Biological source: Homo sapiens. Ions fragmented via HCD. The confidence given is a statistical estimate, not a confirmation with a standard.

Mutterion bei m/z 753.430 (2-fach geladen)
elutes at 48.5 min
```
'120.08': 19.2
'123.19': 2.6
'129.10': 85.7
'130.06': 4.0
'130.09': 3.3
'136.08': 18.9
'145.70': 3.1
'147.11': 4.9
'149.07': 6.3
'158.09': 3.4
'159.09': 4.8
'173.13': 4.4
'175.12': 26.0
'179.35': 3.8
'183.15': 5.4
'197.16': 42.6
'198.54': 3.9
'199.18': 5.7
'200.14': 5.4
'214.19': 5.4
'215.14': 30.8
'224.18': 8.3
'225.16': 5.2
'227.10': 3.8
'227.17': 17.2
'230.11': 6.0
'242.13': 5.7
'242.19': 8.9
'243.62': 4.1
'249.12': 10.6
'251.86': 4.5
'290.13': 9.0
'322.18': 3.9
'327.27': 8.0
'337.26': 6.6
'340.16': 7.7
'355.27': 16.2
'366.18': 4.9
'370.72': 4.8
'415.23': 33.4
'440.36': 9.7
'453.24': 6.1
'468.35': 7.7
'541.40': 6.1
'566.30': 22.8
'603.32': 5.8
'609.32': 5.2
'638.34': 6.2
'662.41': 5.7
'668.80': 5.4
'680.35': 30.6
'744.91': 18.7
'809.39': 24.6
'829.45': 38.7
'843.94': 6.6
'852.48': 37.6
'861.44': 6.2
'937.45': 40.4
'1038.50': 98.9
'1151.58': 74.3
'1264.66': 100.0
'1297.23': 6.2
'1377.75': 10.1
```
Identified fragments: y1+ (175.12), y2+ (322.18), y4+ (566.30), y5+ (680.35), y6+ (809.39), y7+ (937.45), y8+ (1038.50), y9+ (1151.58), y10+ (1264.66), y11+ (1377.75), b2+ (242.19), b3+ (355.27), b4+ (468.35), y1-NH3+ (158.09), b2-H2O+ (224.18), b2-NH3+ (225.16), b3-H2O+ (337.26), a2+ (214.19), a3+ (327.27), a4+ (440.36), precursor-NH3++ (744.91), int IL-CO (199.18), int LT (215.14), int IL (227.17), int TQ (230.11), F immonium (120.08)
Ranking:
1. KILLTQENPFFR: very strong, 99%
Monoisotopic mass: 1504.8402 Da
Share of listed intensity explained: 59%
Bonds covered: 10 of 11
Protein match: RNA cytosine C(5)-methyltransferase NSUN2 (NSUN2, Q08J23)
Residues whose order the peaks leave open: P9-F10